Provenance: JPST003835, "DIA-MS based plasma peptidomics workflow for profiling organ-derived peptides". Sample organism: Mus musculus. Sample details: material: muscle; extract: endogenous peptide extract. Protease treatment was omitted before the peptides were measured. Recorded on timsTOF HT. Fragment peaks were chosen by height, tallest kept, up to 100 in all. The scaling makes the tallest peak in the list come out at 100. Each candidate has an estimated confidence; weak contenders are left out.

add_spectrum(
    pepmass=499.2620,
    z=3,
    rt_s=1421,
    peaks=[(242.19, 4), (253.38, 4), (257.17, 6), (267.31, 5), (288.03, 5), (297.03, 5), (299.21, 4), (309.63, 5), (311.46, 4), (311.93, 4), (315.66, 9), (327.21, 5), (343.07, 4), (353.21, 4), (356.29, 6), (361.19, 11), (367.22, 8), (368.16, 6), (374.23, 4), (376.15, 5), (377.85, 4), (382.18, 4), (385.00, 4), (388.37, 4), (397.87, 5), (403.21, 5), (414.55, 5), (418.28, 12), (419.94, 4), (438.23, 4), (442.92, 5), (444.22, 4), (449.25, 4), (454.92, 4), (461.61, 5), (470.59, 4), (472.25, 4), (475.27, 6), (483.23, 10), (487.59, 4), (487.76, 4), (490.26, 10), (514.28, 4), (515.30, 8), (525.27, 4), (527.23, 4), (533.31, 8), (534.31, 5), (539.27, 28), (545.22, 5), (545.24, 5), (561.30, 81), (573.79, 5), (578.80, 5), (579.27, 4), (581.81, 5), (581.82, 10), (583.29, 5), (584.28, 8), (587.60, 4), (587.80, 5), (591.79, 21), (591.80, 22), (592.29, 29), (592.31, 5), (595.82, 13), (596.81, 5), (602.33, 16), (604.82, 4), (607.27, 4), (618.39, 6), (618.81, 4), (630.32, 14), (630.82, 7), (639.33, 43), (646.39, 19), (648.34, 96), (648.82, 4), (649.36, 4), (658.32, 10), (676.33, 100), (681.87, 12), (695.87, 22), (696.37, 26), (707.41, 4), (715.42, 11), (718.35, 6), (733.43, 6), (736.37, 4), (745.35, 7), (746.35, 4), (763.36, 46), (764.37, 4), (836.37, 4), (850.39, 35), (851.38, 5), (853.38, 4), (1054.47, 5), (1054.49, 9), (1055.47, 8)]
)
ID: SILKGFSSDARDLS 0.99
Theoretical neutral mass: 1494.7678 Da
Mass error: -2.4 ppm
Matched intensity: 58%
Bonds covered: 11 of 13
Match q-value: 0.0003
Stretches of unproven order: S1-I2, G5-F6
Annotated peaks: 242.19 = internal LK | 299.21 = internal LKG | 367.22 = b7(2+) | 382.18 = y7(2+) | 472.25 = y4-18 | 490.26 = y4 | 561.30 = y5 | 581.82 = b11(2+) | 591.79 = y11(2+) | 592.29 = y11(2+)+i | 630.32 = b12-18(2+) | 630.82 = b12-17(2+) | 639.33 = b12(2+) | 646.39 = b6 | 648.34 = y12(2+) | 658.32 = y6-18 | 676.33 = y6 | 695.87 = b13(2+) | 696.37 = y13-17(2+) | 715.42 = b7-18 | 733.43 = b7 | 745.35 = y7-18 | 763.36 = y7 | 850.39 = y8 | 1054.49 = y10